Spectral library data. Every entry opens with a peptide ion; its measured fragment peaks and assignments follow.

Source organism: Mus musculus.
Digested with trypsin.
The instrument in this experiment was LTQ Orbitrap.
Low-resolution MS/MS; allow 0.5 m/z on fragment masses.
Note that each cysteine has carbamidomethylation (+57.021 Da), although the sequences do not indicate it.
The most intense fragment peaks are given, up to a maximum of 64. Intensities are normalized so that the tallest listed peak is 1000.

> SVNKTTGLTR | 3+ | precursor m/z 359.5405
-----
* 129.0 (94)
* 130.2 (23)
* 147.1 (34)
* 159.1 (136) <a2>
* 175.1 (17)
* 185.2 (17)
* 187.1 (95) <b2>
* 212.1 (26)
* 228.1 (21)
* 230.1 (58)
* 231.1 (16)
* 243.1 (13)
* 246.2 (162)
* 247.1 (22)
* 265.9 (17)
* 270.1 (13)
* 271.0 (16)
* 274.2 (28) <y5 2+>
* 276.2 (31)
* 286.1 (15)
* 293.7 (18)
* 302.1 (13)
* 307.4 (40)
* 309.0 (23)
* 313.1 (14)
* 314.1 (19)
* 315.2 (14)
* 316.3 (32)
* 318.9 (49)
* 322.9 (16)
* 325.2 (17)
* 328.6 (16)
* 329.4 (19)
* 331.0 (15)
* 333.2 (15)
* 336.5 (26)
* 337.2 (64)
* 337.9 (19)
* 339.0 (72)
* 341.3 (48)
* 342.2 (38)
* 343.2 (21)
* 344.8 (35)
* 347.6 (198)
* 349.0 (15)
* 349.7 (43)
* 350.4 (228)
* 351.4 (25)
* 353.0 (29)
* 389.1 (37) <y3>
* 399.3 (17)
* 437.1 (76)
* 445.9 (1000) <y4 or y8 2+>
* 447.1 (26)
* 454.3 (31)
* 472.3 (120)
* 473.3 (36)
* 488.4 (212)
* 489.4 (64)
* 495.5 (16)
* 519.4 (14)
* 571.4 (33)
* 595.3 (13)
* 596.3 (32)
-----
Reliability: 98%